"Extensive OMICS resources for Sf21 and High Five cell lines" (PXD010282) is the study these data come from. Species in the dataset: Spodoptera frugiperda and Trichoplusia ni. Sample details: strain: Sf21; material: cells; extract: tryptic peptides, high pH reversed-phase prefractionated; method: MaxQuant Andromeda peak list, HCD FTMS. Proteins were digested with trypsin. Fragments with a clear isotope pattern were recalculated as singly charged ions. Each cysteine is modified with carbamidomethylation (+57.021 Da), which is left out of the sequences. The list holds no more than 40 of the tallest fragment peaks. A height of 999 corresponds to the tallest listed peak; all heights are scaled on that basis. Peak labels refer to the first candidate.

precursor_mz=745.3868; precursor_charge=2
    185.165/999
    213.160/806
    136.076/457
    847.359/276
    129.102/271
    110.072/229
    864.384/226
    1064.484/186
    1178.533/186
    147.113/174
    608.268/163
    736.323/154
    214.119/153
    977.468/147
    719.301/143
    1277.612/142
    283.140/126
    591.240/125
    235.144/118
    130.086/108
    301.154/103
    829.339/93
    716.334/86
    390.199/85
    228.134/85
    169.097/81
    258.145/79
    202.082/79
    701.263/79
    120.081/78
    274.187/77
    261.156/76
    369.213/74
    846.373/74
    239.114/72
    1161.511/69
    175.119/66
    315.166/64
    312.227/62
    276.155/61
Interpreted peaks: {"147.11": "y1 +K", "276.16": "y2 +E", "390.20": "y3 +N", "608.27": "y4 +W[Dioxidation]", "736.32": "y5 +Q", "864.38": "y6 +Q", "977.47": "y7 +I", "1178.53": "y9 +NS", "1277.61": "y10 +V", "213.16": "b2 +LV", "312.23": "b3 +V", "129.10": "y1-H2O", "130.09": "y1-NH3", "258.15": "y2-H2O", "591.24": "y4-NH3", "719.30": "y5-NH3", "846.37": "y6-H2O", "847.36": "y6-NH3", "1161.51": "y9-NH3", "185.17": "a2", "202.08": "int(NS)", "214.12": "int(VN)", "315.17": "int(NSI)"}
Candidate peptides:
- LVVNSIQQW[Dioxidation]NEK, 0.90
Calculated monoisotopic mass: 1488.7573 Da
Share of listed intensity explained: 69%
Bond coverage: 9 of 11
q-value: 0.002
Neutral mass: 1488.759 Da